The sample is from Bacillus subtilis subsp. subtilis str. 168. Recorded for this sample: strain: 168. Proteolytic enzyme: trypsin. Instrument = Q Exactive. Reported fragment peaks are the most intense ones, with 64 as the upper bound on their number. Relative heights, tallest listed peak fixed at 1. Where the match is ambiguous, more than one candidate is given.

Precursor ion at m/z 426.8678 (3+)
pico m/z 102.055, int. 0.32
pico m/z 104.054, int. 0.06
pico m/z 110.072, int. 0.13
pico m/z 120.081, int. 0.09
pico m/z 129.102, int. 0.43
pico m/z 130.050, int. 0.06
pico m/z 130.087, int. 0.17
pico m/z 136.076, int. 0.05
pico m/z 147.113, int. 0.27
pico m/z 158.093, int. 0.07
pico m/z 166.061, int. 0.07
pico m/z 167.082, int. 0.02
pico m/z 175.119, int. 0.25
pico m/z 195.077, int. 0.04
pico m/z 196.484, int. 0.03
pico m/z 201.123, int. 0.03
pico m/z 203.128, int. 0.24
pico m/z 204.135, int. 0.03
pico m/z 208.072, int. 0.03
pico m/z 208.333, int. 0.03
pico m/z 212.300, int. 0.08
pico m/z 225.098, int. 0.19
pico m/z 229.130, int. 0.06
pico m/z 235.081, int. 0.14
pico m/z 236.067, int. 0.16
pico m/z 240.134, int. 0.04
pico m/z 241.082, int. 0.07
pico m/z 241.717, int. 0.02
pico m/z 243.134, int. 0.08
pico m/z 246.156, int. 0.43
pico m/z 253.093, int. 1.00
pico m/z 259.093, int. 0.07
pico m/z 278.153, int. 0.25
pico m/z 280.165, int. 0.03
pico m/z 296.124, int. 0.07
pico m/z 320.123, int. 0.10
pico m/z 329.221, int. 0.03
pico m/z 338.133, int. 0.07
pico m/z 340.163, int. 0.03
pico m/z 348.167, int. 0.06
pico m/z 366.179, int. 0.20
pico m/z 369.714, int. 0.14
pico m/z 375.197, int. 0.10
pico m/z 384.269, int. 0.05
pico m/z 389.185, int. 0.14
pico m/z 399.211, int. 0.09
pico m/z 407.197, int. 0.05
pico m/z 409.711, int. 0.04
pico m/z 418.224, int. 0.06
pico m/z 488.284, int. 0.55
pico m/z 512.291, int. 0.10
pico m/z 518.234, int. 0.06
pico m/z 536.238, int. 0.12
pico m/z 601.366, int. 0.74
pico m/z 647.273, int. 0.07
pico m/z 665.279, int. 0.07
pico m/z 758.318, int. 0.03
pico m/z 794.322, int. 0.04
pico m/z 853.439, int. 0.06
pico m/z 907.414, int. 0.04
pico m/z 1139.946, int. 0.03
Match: NEKLEEEEMK [almost certain]
Formula: C52H87N13O22S
Precursor error: +0.5 ppm
Intensity explained: 26%
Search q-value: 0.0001
From protein: Phenylalanine--tRNA ligase alpha subunit (pheS, P17921)
Position in protein: 76-85
Identified fragments: imm(E) (102.055), imm(M) (104.054), y1-18 (129.102), y1-17 (130.087), y1 (147.113), y2 (278.153), y3-18 (389.185), y3 (407.197), y4-18 (518.234), y4 (536.238), y5-18 (647.273), y5 (665.279), y6 (794.322), y7 (907.414)